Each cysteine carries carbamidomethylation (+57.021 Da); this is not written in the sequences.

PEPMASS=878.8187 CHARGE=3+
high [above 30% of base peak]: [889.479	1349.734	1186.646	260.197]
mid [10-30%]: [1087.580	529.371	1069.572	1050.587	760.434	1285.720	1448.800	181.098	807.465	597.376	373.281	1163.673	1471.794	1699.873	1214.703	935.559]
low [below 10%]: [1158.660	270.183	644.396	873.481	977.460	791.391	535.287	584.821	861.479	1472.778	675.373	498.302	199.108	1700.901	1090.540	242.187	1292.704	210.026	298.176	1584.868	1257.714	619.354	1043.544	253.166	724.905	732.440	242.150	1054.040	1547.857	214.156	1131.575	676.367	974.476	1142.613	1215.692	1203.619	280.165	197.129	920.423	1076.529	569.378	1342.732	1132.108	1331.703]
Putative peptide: IREVVYEPTVVGELDKYDGVLLK (very high, 99%)
Elemental formula: C121H196N28O37 | Monoisotopic mass: 2633.4316 Da | Mass error: +1.0 ppm | Matched intensity: 83% | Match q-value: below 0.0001 | Protein: Large ribosomal subunit protein bL21m (LtaPh_1407700, A0A640KH80) | Position in protein: 118-140 | Taxon: Leishmania tarentolae | Observed mass: 2633.434 Da | Order not shown by the fragments: I1-V4, P8-T9, G19-V20, L22-K23
Marked peaks: y2 (260.197); y3 (373.281); y5 (529.371); y6 (644.396); y7 (807.465); y8 (935.559); y9 (1050.587); y10 (1163.673); y11 (1292.704); y12 (1349.734); y12^2+ (675.373); y13 (1448.800); y13^2+ (724.905); y14 (1547.857); y16^2+ (873.481); b4 (498.302); b5 (597.376); b6 (760.434); b7 (889.479); b9 (1087.580); b10 (1186.646); b11 (1285.720); b12 (1342.732); b13 (1471.794); b14 (1584.868); b15 (1699.873); b20^2+ (1131.575); y2-18 (242.187); y12-18 (1331.703); b2-17 (253.166); b9-18 (1069.572); b9-18^2+ (535.287); b10-18^2+ (584.821); a5 (569.378); a6 (732.440); a7 (861.479); a10 (1158.660); a11 (1257.714); int. PT-18 (181.098); int. PT (199.108); int. GVL (270.183); int. PTV-18 (280.165); int. PTV (298.176)

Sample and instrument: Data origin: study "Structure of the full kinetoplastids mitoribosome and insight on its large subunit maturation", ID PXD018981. Species in the dataset: Leishmania tarentolae and Trypanosoma cruzi cruzi. The sample was digested using trypsin. The peptides were measured on Q Exactive.